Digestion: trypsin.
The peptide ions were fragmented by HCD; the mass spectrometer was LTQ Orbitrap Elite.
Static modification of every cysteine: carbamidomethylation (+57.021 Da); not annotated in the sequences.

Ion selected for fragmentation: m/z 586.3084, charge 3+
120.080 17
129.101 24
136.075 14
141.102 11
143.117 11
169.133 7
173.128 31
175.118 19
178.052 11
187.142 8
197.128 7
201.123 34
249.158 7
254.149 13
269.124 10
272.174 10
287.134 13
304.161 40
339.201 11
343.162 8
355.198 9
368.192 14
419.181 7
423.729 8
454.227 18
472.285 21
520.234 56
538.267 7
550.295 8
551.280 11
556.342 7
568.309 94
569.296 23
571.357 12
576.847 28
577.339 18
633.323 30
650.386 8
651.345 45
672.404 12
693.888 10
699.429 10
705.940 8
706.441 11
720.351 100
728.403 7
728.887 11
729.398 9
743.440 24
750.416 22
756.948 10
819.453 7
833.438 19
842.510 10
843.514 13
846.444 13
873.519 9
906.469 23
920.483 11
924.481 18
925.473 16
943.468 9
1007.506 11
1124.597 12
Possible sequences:
1) KFDFLVSSLSITDER (0.99)
Modifications: none
Chemical formula: C79H125N19O26
Calculated monoisotopic mass: 1755.9043 Da
Residues whose order the peaks leave open: K1-F4
Peak annotations: 120.080: imm F, 173.128: int SL-CO, 175.118: y1, 201.123: int SL, 287.134: y2-NH3, 304.161: y2, 419.181: y3, 454.227: b8-NH3^2, 520.234: y4, 538.267: b4, 633.323: y5, 651.345: b5, 720.351: y6, 750.416: b6, 819.453: b7-H2O, 833.438: y7, 906.469: b8-H2O, 920.483: y8, 924.481: b8, 1007.506: y9, 1124.597: b10